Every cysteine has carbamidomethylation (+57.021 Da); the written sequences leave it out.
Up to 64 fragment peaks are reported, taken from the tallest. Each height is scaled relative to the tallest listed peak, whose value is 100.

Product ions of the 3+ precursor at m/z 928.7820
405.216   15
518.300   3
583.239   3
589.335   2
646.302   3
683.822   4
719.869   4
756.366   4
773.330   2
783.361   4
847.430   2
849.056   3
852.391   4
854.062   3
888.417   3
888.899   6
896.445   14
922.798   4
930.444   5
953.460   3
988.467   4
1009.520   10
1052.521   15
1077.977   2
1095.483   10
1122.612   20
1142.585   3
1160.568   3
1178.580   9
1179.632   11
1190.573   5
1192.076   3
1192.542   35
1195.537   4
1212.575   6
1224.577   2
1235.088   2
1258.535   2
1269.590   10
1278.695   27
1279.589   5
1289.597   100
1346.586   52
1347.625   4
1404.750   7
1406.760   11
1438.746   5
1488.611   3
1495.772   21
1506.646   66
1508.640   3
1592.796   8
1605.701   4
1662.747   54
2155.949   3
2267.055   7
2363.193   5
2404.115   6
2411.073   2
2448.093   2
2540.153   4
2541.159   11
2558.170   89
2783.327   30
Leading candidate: LLPGPSDESLIGVCGPPPM[Oxidation]M[Oxidation]DAISGNK
Posterior probability: 99%
Modified residues: oxidation on M19 and oxidation on M20
Formula: C118H194N30O41S3
Calculated monoisotopic mass: 2783.3180 Da
Error: +2.2 ppm
Intensity explained: 77%
Bond coverage: 15 of 26
Neutral mass: 2783.324 Da
Order not shown by the fragments: P3-G4, P5-E8, P18-D21, S24-K27
Fragment assignments: 1289.597 = y12, 2558.170 = y25, 1506.646 = y14, 1662.747 = y16, 1346.586 = y13, 1192.542 = y11, 1278.695 = b13, 1495.772 = b15, 1122.612 = b11, 405.216 = y4, 896.445 = b9, 1179.632 = b12, 2541.159 = y25-17, 1095.483 = y10, 1009.520 = b10, 1592.796 = b16, 2267.055 = b22, 2404.115 = y23, 1279.589 = y25(2+), 1438.746 = b14, 988.467 = y19(2+), 2540.153 = y25-18, 922.798 = precursor-18(3+), 1605.701 = y15, 1488.611 = y14-18, 888.417 = y17(2+), 518.300 = y5, 583.239 = int(PGPSDE), 589.335 = y6

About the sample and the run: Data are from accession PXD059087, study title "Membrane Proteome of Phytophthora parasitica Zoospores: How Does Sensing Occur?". The sample was sourced from Phytophthora nicotianae. Sample details: material: zoospore flagella membrane fraction; time: zoospore stage; medium: V8 liquid medium, then 2% water agar for 7 days, zoospores released in water; extract: membrane-enriched (Mem-PER), SDS-PAGE gel band in-gel tryptic digest. The enzyme used for digestion was trypsin. Mass spectrometer used: timsTOF Pro.